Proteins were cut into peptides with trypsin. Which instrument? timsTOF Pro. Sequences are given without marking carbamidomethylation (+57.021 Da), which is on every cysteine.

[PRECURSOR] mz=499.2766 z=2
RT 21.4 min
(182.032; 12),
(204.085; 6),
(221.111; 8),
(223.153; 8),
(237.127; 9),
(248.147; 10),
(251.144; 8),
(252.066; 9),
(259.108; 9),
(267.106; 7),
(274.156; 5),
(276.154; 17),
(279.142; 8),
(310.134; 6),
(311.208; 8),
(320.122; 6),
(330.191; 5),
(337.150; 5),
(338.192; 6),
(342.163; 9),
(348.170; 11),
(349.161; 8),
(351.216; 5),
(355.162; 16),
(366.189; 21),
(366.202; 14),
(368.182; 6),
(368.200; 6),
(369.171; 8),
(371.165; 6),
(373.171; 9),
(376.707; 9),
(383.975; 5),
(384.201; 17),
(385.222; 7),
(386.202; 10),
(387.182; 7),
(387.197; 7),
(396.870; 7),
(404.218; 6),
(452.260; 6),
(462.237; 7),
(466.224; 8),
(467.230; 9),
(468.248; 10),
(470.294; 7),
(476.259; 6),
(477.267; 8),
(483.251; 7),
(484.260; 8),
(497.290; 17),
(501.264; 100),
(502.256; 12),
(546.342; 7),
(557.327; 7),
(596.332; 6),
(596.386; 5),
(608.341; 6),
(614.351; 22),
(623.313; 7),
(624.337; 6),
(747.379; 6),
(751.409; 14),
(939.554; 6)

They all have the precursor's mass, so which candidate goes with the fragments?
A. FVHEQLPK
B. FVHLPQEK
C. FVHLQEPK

Answer: B
Count of matched b and y ions: 3 for A, 7 for B and 5 for C.

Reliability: 99%
Peak labels:
  276.15 y2
  337.15 internal-PQE-H2O
  355.16 internal-PQE
  366.19 b3-H2O
  384.20 b3
  386.20 y3-H2O
  387.18 y3-NH3
  404.22 y3
  468.25 internal-LPQE
  476.26 internal-HLPQ
  483.25 y4-H2O
  497.29 b4
  501.26 y4
  596.33 y5-H2O
  614.35 y5
  751.41 y6